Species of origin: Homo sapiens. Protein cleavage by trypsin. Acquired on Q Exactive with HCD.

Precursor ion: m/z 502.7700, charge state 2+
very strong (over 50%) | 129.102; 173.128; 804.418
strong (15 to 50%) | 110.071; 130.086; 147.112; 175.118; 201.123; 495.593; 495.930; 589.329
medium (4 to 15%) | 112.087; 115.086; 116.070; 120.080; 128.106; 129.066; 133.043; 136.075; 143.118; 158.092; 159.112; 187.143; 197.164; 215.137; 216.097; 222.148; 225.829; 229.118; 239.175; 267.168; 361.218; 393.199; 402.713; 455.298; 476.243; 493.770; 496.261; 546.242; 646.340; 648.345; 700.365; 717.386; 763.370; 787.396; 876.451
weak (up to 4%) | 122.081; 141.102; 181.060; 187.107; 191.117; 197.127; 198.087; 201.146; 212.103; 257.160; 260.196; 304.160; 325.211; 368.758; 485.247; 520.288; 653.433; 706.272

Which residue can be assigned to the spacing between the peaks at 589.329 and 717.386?
The step is 128.057; glutamine (Q) has residue mass 128.059 and matches it.

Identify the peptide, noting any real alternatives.
TVSQLDSVR, 0.99

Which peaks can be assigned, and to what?
112.087 → immonium R-NH3
158.092 → y1-NH3+
159.112 → internal VS-CO
173.128 → a2+
175.118 → y1+
187.107 → internal VS
198.087 → internal SQ-H2O
201.123 → b2+
216.097 → internal SQ
229.118 → internal LD
257.160 → y2-NH3+
361.218 → y3+
402.713 → y7++
476.243 → y4+
589.329 → y5+
700.365 → y6-NH3+
717.386 → y6+
787.396 → y7-NH3+
804.418 → y7+

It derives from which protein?
SWI/SNF complex subunit SMARCC1 (SMARCC1, Q92922), residues 48 to 56.

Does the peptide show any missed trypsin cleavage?
Missed sites: 0.

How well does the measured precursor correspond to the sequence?
Theory gives m/z 502.7722; the error is then -4.4 ppm.

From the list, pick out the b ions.
b2.